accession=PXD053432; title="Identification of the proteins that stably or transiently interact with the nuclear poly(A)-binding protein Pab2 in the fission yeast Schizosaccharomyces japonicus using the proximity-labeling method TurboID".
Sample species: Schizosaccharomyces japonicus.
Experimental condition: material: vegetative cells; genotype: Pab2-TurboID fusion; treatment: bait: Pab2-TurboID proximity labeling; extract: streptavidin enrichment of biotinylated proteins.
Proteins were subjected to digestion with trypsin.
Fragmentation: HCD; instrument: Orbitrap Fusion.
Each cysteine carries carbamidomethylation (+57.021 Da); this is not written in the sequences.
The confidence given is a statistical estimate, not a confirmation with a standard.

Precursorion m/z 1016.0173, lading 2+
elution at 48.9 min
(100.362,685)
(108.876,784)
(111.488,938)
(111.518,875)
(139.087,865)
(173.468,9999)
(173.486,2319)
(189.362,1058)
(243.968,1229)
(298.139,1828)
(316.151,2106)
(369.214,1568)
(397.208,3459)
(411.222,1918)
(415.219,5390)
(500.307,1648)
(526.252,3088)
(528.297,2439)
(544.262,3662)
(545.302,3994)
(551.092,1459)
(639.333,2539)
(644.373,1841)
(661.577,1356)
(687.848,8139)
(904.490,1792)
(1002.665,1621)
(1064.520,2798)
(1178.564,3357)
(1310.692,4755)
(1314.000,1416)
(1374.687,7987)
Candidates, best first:
1) LDSVIEPVNCM(ox)LVELQR [99%]
PTMs: oxidation on M11
Share of listed intensity explained: 58%
Bond coverage: 9 of 16
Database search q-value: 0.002
From protein: Reticulon-like protein (rtn1, B6JZ25)
Taxon: Schizosaccharomyces japonicus
Termini: one end was not made by the enzyme
Ion assignments: 687.848 = y11^2+, 1374.687 = y11, 415.219 = b4, 1310.692 = y11-64, 545.302 = y4, 397.208 = b4-18, 1178.564 = y9, 1064.520 = y8, 528.297 = b5, 316.151 = b3, 644.373 = y5, 298.139 = b3-18, 904.490 = y7, 500.307 = a5